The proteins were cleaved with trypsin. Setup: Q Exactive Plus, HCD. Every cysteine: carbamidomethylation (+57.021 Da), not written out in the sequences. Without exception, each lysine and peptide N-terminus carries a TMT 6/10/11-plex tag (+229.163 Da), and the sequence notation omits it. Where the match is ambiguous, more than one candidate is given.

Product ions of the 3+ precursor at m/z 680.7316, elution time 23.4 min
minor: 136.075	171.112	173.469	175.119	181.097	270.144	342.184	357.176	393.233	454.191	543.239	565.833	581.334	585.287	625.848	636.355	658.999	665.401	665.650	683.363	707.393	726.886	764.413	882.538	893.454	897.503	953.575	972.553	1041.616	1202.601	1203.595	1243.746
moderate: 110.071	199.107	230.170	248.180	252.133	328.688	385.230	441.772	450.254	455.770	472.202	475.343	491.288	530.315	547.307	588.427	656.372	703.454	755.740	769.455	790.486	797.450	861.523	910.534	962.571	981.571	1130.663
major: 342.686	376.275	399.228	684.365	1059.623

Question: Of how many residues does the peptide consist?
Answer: 15 residues long.

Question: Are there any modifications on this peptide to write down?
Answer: No modifications to list.

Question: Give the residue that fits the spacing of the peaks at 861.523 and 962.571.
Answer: gap=101.048; residue=threonine (T); residue mass=101.048

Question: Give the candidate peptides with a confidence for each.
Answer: YGPHLLAPTASDLVK, probability 0.99

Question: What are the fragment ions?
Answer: 342.69 (b4++), 399.23 (b5++), 1059.62 (y8), 684.37 (b4), 376.28 (y1), 475.34 (y2), 790.49 (y5), 455.77 (b6++), 588.43 (y3), 981.57 (b7), 910.53 (b6), 861.52 (y6), 491.29 (b7++), 797.45 (b5), 450.25 (b2), 547.31 (b3), 703.45 (y4), 962.57 (y7), 230.17 (cleaved tag), 110.07 (H immonium), 1130.66 (y9), 530.32 (y8++), 472.20 (internal-PTASD), 769.46 (a5), 656.37 (a4), 252.13 (internal-APT-H2O), 199.11 (internal-PT), 1041.62 (y8-H2O), 726.89 (b12++), 171.11 (internal-PT-CO), 181.10 (internal-PT-H2O), 270.14 (internal-APT), 1243.75 (y10), 953.58 (a7), 581.33 (b9-H2O++), 585.29 (internal-PTASDL), 882.54 (a6), 393.23 (b1), 357.18 (internal-PTAS), 565.83 (y9++), 136.08 (Y immonium)

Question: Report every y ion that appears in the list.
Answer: y1, y2, y3, y4, y5, y6, y7, y8, y9 and y10.

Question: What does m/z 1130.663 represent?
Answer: The ion observed at m/z 1130.663 is y9. It represents the last 9 residues (APTASDLVK), charge 1+.